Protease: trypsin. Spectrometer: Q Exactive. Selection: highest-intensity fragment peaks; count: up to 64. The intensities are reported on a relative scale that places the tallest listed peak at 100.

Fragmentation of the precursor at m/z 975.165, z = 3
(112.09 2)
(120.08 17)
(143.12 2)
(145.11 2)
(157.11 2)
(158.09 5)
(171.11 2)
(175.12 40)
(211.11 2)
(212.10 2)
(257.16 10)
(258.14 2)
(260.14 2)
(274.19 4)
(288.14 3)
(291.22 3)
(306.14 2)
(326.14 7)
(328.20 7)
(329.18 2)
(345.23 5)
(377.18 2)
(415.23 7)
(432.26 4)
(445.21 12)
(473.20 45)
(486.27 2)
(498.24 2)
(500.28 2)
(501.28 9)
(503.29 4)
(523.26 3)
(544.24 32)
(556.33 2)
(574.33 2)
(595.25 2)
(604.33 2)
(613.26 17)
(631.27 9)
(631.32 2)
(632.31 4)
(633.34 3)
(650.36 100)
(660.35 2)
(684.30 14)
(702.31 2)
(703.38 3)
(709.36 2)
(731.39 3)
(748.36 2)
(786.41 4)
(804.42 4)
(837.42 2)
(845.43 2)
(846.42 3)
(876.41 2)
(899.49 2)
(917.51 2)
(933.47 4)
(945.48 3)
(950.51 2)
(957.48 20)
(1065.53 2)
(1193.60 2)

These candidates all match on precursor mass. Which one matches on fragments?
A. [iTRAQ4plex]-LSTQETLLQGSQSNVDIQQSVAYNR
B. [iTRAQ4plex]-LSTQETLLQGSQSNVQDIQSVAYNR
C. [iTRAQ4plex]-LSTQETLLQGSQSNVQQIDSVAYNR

Option: B; peptide: [iTRAQ4plex]-LSTQETLLQGSQSNVQDIQSVAYNR.

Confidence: very high
Peak annotations:
175.12: y1
523.26: y4
709.36: y6
837.42: y7
950.51: y8
1065.53: y9
1193.60: y10
345.23: b2
574.33: b4
703.38: b5
804.42: b6
917.51: b7
157.11: y1-18
158.09: y1-17
556.33: b4-18
786.41: b6-18
899.49: b7-18
112.09: R-17 immonium
145.11: cleaved tag